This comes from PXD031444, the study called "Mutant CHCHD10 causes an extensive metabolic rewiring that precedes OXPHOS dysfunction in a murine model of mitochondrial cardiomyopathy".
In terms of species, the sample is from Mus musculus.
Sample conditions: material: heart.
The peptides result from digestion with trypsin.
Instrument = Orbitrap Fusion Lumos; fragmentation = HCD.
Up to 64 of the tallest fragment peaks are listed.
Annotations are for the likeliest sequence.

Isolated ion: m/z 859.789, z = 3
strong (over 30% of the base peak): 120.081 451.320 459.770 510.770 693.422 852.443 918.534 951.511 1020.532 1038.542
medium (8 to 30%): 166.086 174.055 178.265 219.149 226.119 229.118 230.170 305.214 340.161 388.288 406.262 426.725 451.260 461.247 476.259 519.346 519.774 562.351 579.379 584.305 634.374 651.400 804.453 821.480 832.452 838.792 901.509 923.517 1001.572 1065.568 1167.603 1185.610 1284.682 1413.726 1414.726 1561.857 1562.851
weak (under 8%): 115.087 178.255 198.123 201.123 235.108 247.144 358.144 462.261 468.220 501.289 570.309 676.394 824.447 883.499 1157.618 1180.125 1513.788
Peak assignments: 451.320 is y1; 579.379 is y2; 693.422 is y3; 821.480 is y4; 918.534 is y5; 459.770 is y5++; 1065.568 is y6; 406.262 is b1; 519.346 is b2; 634.374 is b3; 852.443 is b4; 951.511 is b5; 1038.542 is b6; 1185.610 is b7; 1284.682 is b8; 1413.726 is b9; 562.351 is y2-NH3; 676.394 is y3-NH3; 804.453 is y4-NH3; 901.509 is y5-NH3; 451.260 is y5-NH3++; 1001.572 is y6-CH4SO; 1562.851 is y11-CH4SO; 1020.532 is b6-H2O; 1167.603 is b7-H2O; 824.447 is a4; 923.517 is a5; 1157.618 is a7; 198.123 is int. PQ-CO; 201.123 is int. ID-CO; 219.149 is int. FV-CO; 226.119 is int. PQ; 229.118 is int. ID; 235.108 is int. SF; 247.144 is int. FV; 340.161 is int. PQN; 468.220 is int. PQNQ; 120.081 is Imm-F; 305.214 is cleaved tag; 1414.726 is b9 isotope
Best hit: (+304.21)-TIDW(+31.99)VSFVEVM(+15.99)PQNQK(+304.21), probability 90%
Modifications: a TMTpro tag on the N-terminus, dioxidation on W4, oxidation on M11 and a TMTpro tag on K16
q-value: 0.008
Protein match: ATP synthase peripheral stalk subunit d, mitochondrial (Atp5pd, Q9DCX2)
Residues: 10-25
Species: Mus musculus
Observed mass: 2576.345 Da
Residues whose order the peaks leave open: none